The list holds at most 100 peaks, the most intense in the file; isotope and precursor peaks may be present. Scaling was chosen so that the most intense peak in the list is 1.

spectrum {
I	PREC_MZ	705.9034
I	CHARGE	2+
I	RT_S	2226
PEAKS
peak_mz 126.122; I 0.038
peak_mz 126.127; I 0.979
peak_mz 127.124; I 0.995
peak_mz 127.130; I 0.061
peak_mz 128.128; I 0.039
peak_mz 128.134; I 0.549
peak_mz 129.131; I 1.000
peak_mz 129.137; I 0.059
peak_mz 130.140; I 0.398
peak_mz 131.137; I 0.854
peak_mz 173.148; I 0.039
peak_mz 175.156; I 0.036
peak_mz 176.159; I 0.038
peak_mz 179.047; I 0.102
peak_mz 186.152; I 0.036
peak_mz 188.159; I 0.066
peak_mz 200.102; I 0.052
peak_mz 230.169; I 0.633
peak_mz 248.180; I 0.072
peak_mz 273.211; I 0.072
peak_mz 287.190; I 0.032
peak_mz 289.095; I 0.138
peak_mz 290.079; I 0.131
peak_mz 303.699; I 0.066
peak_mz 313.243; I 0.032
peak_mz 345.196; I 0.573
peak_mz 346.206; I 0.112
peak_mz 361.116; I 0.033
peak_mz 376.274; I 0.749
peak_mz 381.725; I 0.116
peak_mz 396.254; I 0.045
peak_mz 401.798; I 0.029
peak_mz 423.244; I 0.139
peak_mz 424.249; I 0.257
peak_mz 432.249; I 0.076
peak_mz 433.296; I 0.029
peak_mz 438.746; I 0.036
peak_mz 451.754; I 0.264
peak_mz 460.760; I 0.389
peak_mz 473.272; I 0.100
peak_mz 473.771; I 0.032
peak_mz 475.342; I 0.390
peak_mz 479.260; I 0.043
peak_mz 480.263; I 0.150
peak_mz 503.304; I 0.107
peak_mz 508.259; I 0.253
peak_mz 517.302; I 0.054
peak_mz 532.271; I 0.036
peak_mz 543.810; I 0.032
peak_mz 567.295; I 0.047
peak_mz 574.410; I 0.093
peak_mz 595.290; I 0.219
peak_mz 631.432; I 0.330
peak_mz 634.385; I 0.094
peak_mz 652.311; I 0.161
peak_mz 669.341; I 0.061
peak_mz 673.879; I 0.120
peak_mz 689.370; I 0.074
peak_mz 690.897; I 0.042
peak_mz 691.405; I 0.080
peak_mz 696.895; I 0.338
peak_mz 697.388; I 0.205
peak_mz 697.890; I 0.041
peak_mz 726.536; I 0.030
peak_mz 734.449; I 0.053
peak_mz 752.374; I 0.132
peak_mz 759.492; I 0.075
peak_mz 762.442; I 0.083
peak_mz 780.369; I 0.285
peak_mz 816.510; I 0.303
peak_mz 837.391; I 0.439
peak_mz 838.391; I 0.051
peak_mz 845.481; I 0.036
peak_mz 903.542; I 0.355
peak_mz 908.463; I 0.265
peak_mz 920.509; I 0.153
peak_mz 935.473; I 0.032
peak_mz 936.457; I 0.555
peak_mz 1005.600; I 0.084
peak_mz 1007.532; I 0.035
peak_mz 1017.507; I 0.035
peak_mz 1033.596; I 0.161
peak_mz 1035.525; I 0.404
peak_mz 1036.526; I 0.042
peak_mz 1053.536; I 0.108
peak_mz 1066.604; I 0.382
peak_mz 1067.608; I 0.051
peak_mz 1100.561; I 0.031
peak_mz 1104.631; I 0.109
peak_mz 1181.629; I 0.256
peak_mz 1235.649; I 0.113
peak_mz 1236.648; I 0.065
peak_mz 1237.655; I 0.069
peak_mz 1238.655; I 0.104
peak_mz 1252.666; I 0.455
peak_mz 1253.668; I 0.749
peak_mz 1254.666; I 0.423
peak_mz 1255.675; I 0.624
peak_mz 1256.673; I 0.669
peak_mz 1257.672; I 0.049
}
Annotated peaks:
- y1, 376.274
- y2, 475.342
- y3, 574.410
- y4, 631.432
- y5, 759.492
- y6, 816.510
- y7, 903.542
- y8, 1066.604
- b1, 345.196
- b2, 508.259
- b3, 595.290
- b4, 652.311
- b5, 780.369
- b6, 837.391
- b7, 936.457
- b8, 1035.525
- b8-18, 1017.507
- a2, 480.263
- a3, 567.295
- a5, 752.374
- a7, 908.463
- a8, 1007.532
- precursor-18^2+, 696.895
- tag ion, 230.169
- reporter, 126.122
- reporter, 126.127
- reporter, 127.124
- reporter, 127.130
- reporter, 128.128
- reporter, 128.134
- reporter, 129.131
- reporter, 129.137
- reporter, 130.140
- reporter, 131.137
- b6 M+1, 838.391
- b8 M+1, 1036.526
- y8 M+1, 1067.608
Candidates, best first:
1) (tmt)-DYSGQGVVK(tmt) (confidence 0.99)
Elemental formula: C57[13C]8H105N13[15N]2O19
Share of listed intensity explained: 61%
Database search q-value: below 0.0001
From protein: WD repeat domain 1 (WDR1, A0ABI7ZXA9)
Location: 397-405
Organism: Felis catus
Order taken from the database: none

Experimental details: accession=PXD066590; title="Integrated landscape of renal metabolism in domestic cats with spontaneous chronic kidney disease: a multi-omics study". Species: Felis catus. The protease used was trypsin. The instrument used was Orbitrap Fusion Lumos.